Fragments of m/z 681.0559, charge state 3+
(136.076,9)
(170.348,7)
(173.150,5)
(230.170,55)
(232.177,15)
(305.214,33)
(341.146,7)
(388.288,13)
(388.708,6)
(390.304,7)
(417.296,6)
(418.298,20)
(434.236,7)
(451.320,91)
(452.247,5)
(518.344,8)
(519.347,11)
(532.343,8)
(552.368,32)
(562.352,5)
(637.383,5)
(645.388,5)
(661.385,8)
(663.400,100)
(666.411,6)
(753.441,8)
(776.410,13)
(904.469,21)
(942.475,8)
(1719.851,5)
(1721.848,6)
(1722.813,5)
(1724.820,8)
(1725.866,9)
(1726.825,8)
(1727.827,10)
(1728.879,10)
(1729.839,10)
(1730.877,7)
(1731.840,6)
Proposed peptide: (+304.21)-LNEDQLASLSSQK(+304.21)
How sure: confident, 99%
Elemental formula: C75[13C]14H151N19[15N]4O30 | Calculated monoisotopic mass: 2040.1348 Da | Mass error: +5.4 ppm | Matched intensity: 36% | Bond coverage: 8 of 12
Assignments:
451.320  y1
305.214  whole tag
904.469  b5
418.298  b1
776.410  b4
661.385  b3
753.441  y4
532.343  b2
390.304  a1
666.411  y3
562.352  y2-NH3

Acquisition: Organism: Arabidopsis thaliana. Recorded for this sample: material: seedlings; medium: MS solid medium. The digestion used trypsin. Spectra from Q Exactive HF, fragmentation method HCD.